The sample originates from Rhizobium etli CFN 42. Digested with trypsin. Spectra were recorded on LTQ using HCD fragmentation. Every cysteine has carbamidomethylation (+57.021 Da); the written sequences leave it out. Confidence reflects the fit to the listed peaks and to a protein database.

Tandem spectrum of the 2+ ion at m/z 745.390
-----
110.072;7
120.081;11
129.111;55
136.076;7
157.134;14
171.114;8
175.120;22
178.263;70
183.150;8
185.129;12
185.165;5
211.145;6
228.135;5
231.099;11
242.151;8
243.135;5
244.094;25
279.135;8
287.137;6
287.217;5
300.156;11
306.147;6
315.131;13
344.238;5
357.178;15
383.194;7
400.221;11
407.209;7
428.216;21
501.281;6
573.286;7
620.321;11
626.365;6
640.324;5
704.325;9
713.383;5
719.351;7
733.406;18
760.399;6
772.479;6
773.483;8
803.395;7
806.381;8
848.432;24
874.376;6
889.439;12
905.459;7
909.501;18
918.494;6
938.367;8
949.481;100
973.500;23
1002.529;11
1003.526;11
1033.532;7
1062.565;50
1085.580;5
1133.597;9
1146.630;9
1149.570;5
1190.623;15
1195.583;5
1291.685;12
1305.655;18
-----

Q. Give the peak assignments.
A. 157.134 (a2) | 175.120 (y1) | 185.129 (b2) | 228.135 (int. LN) | 242.151 (int. GAI) | 244.094 (int. ADG) | 300.156 (b3) | 315.131 (int. ADGA) | 357.178 (b4) | 400.221 (a5) | 407.209 (y3) | 428.216 (b5) | 620.321 (y5) | 733.406 (y6) | 848.432 (y7) | 949.481 (y8) | 1062.565 (y9) | 1133.597 (y10) | 1190.623 (y11) | 1305.655 (y12)

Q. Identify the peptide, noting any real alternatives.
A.
* LADGAITDLNVMTR [0.99]

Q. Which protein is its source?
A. Hypothetical conserved protein (RHE_PE00069, Q2K064), residues 89 to 102.